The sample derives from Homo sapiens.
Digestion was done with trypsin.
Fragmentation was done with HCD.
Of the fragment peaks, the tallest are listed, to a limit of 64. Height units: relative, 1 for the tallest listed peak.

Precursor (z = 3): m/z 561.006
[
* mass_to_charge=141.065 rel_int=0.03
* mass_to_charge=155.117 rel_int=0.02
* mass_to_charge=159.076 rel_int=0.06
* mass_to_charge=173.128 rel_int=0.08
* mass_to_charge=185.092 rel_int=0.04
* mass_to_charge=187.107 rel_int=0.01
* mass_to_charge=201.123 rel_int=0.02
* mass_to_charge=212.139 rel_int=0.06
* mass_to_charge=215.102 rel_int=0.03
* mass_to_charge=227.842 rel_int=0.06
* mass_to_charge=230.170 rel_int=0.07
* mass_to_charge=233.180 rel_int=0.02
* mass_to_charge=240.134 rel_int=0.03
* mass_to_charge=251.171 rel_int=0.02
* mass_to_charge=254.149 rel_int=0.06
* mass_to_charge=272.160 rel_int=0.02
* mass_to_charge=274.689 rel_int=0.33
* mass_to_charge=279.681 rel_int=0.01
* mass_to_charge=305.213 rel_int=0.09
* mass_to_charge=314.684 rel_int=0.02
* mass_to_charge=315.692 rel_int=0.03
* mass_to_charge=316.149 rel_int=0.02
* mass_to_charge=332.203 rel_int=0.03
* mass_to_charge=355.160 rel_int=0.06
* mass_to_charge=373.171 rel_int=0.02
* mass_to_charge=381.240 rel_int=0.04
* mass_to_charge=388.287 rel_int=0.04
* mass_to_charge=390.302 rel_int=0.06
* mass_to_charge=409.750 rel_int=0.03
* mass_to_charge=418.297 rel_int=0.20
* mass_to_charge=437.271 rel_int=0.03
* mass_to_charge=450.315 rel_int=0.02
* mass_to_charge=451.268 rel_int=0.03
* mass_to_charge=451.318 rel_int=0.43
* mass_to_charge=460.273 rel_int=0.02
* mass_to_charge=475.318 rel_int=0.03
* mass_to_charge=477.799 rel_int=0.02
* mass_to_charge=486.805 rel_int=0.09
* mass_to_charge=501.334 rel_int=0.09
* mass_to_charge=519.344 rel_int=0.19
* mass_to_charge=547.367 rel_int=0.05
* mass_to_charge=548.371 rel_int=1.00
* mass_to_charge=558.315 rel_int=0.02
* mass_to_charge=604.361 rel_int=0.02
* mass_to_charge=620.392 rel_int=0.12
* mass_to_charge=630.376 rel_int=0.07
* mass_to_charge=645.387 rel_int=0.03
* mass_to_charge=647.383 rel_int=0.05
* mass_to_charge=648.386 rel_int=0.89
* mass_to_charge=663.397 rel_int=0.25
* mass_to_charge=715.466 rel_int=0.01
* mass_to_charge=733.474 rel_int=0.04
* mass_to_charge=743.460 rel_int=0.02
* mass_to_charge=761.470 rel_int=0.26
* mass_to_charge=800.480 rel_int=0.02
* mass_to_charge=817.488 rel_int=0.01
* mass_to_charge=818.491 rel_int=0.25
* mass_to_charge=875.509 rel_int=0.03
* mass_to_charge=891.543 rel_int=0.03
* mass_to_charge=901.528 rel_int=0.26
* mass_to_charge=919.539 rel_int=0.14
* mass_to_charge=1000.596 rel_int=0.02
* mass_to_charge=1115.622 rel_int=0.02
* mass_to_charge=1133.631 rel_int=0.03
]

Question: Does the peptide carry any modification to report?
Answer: Yes, this peptide has a TMTpro tag on the N-terminus and a TMTpro tag on K10.

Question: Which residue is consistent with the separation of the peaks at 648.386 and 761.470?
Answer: The gap equals 113.084 and corresponds to leucine or isoleucine (L/I), which has a residue mass of 113.084.

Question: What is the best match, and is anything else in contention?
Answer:
  (tmtpro)-LTELGTVDPK(tmtpro) (99%)

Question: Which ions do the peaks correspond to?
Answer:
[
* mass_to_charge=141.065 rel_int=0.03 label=int(GT-H2O)
* mass_to_charge=155.117 rel_int=0.02 label=unknown
* mass_to_charge=159.076 rel_int=0.06 label=int(GT)
* mass_to_charge=173.128 rel_int=0.08 label=int(TV-CO)
* mass_to_charge=185.092 rel_int=0.04 label=unknown
* mass_to_charge=187.107 rel_int=0.01 label=int(VD-CO)
* mass_to_charge=201.123 rel_int=0.02 label=int(TV)
* mass_to_charge=212.139 rel_int=0.06 label=unknown
* mass_to_charge=215.102 rel_int=0.03 label=int(VD)
* mass_to_charge=227.842 rel_int=0.06 label=unknown
* mass_to_charge=230.170 rel_int=0.07 label=unknown
* mass_to_charge=233.180 rel_int=0.02 label=unknown
* mass_to_charge=240.134 rel_int=0.03 label=unknown
* mass_to_charge=251.171 rel_int=0.02 label=unknown
* mass_to_charge=254.149 rel_int=0.06 label=int(LGT-H2O)
* mass_to_charge=272.160 rel_int=0.02 label=int(LGT)
* mass_to_charge=274.689 rel_int=0.33 label=y2++
* mass_to_charge=279.681 rel_int=0.01 label=unknown
* mass_to_charge=305.213 rel_int=0.09 label=tag ion
* mass_to_charge=314.684 rel_int=0.02 label=unknown
* mass_to_charge=315.692 rel_int=0.03 label=unknown
* mass_to_charge=316.149 rel_int=0.02 label=int(TVD)
* mass_to_charge=332.203 rel_int=0.03 label=y3++
* mass_to_charge=355.160 rel_int=0.06 label=unknown
* mass_to_charge=373.171 rel_int=0.02 label=int(GTVD)
* mass_to_charge=381.240 rel_int=0.04 label=unknown
* mass_to_charge=388.287 rel_int=0.04 label=unknown
* mass_to_charge=390.302 rel_int=0.06 label=a1+
* mass_to_charge=409.750 rel_int=0.03 label=unknown
* mass_to_charge=418.297 rel_int=0.20 label=b1+
* mass_to_charge=437.271 rel_int=0.03 label=unknown
* mass_to_charge=450.315 rel_int=0.02 label=unknown
* mass_to_charge=451.268 rel_int=0.03 label=unknown
* mass_to_charge=451.318 rel_int=0.43 label=y1+
* mass_to_charge=460.273 rel_int=0.02 label=unknown
* mass_to_charge=475.318 rel_int=0.03 label=unknown
* mass_to_charge=477.799 rel_int=0.02 label=unknown
* mass_to_charge=486.805 rel_int=0.09 label=unknown
* mass_to_charge=501.334 rel_int=0.09 label=b2-H2O+
* mass_to_charge=519.344 rel_int=0.19 label=b2+
* mass_to_charge=547.367 rel_int=0.05 label=unknown
* mass_to_charge=548.371 rel_int=1.00 label=y2+
* mass_to_charge=558.315 rel_int=0.02 label=unknown
* mass_to_charge=604.361 rel_int=0.02 label=unknown
* mass_to_charge=620.392 rel_int=0.12 label=a3+
* mass_to_charge=630.376 rel_int=0.07 label=b3-H2O+
* mass_to_charge=645.387 rel_int=0.03 label=y3-H2O+
* mass_to_charge=647.383 rel_int=0.05 label=unknown
* mass_to_charge=648.386 rel_int=0.89 label=b3+
* mass_to_charge=663.397 rel_int=0.25 label=y3+
* mass_to_charge=715.466 rel_int=0.01 label=unknown
* mass_to_charge=733.474 rel_int=0.04 label=a4+
* mass_to_charge=743.460 rel_int=0.02 label=b4-H2O+
* mass_to_charge=761.470 rel_int=0.26 label=b4+
* mass_to_charge=800.480 rel_int=0.02 label=b5-H2O+
* mass_to_charge=817.488 rel_int=0.01 label=unknown
* mass_to_charge=818.491 rel_int=0.25 label=b5+
* mass_to_charge=875.509 rel_int=0.03 label=unknown
* mass_to_charge=891.543 rel_int=0.03 label=a6+
* mass_to_charge=901.528 rel_int=0.26 label=b6-H2O+
* mass_to_charge=919.539 rel_int=0.14 label=b6+
* mass_to_charge=1000.596 rel_int=0.02 label=b7-H2O+
* mass_to_charge=1115.622 rel_int=0.02 label=b8-H2O+
* mass_to_charge=1133.631 rel_int=0.03 label=b8+
]

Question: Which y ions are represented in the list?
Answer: y1, y2 and y3.